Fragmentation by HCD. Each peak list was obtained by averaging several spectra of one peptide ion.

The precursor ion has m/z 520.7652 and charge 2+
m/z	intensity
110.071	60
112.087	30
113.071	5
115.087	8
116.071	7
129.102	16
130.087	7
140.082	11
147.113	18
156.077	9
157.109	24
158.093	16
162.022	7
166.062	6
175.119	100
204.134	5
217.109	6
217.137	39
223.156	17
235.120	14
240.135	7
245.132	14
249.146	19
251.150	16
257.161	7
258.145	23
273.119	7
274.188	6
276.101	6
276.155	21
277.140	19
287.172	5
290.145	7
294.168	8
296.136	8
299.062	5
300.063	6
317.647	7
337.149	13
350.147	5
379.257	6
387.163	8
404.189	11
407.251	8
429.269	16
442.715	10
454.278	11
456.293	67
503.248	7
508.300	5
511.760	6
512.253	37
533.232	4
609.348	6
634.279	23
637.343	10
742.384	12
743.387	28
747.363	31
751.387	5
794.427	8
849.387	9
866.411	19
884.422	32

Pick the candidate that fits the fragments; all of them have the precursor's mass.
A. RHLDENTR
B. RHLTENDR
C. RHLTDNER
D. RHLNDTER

B
Matched b and y ion counts: 9 for A, 14 for B, 11 for C and 9 for D.

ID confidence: 99%
Interpreted peaks: 110.071 = immonium H | 112.087 = immonium R-NH3 | 157.109 = y1-H2O | 158.093 = y1-NH3 | 175.119 = y1 | 223.156 = internal-HL-CO | 251.150 = internal-HL | 273.119 = y2-NH3 | 276.155 = b2-H2O | 277.140 = b2-NH3 | 290.145 = y2 | 294.168 = b2 | 379.257 = a3 | 387.163 = y3-NH3 | 404.189 = y3 | 407.251 = b3 | 442.715 = y7^2 | 508.300 = b4 | 511.760 = p-H2O^2 | 512.253 = p-NH3^2 | 533.232 = y4 | 609.348 = a5 | 634.279 = y5 | 637.343 = b5 | 747.363 = y6 | 751.387 = b6 | 849.387 = b7-NH3 | 866.411 = b7 | 884.422 = y7